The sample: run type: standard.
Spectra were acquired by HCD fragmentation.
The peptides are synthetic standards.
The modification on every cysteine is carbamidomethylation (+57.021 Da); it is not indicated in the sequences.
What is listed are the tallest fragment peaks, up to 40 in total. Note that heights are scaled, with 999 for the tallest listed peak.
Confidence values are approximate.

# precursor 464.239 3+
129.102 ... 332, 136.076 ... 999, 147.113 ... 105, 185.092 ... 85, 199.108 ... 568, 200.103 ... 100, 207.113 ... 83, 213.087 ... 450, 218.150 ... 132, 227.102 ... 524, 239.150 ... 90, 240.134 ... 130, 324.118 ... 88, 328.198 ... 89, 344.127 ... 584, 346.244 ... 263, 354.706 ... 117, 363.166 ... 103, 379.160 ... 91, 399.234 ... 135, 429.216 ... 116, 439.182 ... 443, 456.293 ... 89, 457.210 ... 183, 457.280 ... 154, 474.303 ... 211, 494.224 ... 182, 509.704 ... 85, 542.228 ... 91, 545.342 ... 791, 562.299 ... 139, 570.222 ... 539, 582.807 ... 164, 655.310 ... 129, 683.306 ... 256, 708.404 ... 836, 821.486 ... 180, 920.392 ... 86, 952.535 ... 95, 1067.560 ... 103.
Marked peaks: 147.113: y1, 218.150: y2, 346.244: y3, 474.303: y4, 545.342: y5, 708.404: y6, 354.706: y6^2, 821.486: y7, 952.535: y8, 1067.560: y9, 582.807: y10^2, 227.102: b2, 439.182: b4, 570.222: b5, 683.306: b6, 129.102: y1-H2O, 456.293: y4-H2O, 457.280: y4-NH3, 199.108: a2, 542.228: a5, 655.310: a6, 185.092: int. PD-CO, 200.103: int. AQ, 213.087: int. PD, 328.198: int. AQK, 344.127: int. PDM, 363.166: int. YAQ, 399.234: int. AQKA, 457.210: int. PDML, 136.076: imm. Y
Proposed peptide: PEPDMLYAQKAK, 0.99
Molecular formula: C62H99N15O19S | Calculated mass: 1389.6962 Da | Share of listed intensity explained: 89% | Precursor neutral mass: 1389.695 Da | Order not shown by the fragments: P1-E2